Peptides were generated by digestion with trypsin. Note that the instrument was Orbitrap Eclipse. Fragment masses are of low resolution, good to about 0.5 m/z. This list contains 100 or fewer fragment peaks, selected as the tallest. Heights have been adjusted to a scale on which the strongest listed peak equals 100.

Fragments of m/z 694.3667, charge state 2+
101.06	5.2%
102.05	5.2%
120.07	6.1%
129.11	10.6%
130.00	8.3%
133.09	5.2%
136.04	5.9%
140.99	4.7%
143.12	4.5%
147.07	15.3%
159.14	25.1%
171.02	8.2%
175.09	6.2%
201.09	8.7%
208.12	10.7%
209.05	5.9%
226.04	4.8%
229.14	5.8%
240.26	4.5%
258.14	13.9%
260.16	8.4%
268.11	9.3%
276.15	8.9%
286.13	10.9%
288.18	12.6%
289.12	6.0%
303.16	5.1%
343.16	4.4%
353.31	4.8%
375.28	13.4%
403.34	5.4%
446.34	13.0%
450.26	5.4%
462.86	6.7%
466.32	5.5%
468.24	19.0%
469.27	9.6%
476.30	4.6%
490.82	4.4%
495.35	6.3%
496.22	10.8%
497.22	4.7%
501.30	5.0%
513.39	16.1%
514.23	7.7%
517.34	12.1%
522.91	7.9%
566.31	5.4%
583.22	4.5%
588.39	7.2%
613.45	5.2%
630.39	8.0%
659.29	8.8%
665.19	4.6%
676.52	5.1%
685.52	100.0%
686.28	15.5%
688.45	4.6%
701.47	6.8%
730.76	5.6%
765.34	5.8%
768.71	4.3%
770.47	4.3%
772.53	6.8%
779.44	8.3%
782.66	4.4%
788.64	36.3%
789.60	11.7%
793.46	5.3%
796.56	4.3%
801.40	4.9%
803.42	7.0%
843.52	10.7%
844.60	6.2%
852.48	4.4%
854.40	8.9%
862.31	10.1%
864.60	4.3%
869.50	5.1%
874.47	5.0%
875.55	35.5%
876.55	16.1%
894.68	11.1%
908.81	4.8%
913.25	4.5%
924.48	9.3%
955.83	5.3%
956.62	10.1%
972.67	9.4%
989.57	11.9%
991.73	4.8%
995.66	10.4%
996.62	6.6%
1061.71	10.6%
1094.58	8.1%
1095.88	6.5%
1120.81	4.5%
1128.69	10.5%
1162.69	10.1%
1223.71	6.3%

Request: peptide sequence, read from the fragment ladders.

At charge 2+, a precursor m/z of 694.3667 gives a neutral mass of 1386.719 Da.

The y ions, taken from the C-terminus, build up from water plus a proton (19.018):
y1 147.07: +128.05 = K/Q
y2 276.15: +129.08 = E
y3 375.28: +99.13 = V
y4 446.34: +71.06 = A
y5 517.34: +71.00 = A
y6 588.39: +71.05 = A
y7 701.47: +113.08 = L/I
y8 788.64: +87.17 = S
y9 875.55: +86.91 = S
y10 1061.71: +186.16 = W
y11 1162.69: +100.98 = T
Spacing between the final y ion and MH+: 225.04 = a gap that may be K/Q + P (this step gives no order)

Result: <225.04>TWSSLAAAVE(K/Q), incomplete where a mass is shown. Mass does not tell L from I, so L stands for either.

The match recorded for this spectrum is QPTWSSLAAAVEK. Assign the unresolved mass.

225.04: QP, 225.111 by calculation
Peptide mass: 1386.714 Da (calculated).

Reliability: 99%
Peaks accounted for:
- 147.07: y1
- 276.15: y2
- 375.28: y3
- 446.34: y4
- 517.34: y5
- 588.39: y6
- 701.47: y7
- 788.64: y8
- 875.55: y9
- 1061.71: y10
- 1162.69: y11
- 630.39: y12^2
- 513.39: b4
- 129.11: y1-H2O
- 258.14: y2-H2O
- 770.47: y8-H2O
- 208.12: b2-H2O
- 495.35: b4-H2O
- 496.22: b4-NH3
- 854.40: b8-NH3
- 924.48: b9-H2O
- 1094.58: b11-H2O
- 1223.71: b12-H2O
- 101.06: a1
- 843.52: a8
- 685.52: parent-H2O^2
- 159.14: imm. W
- 497.22: b4-NH3 M+1
- 789.60: y8 M+1
- 876.55: y9 M+1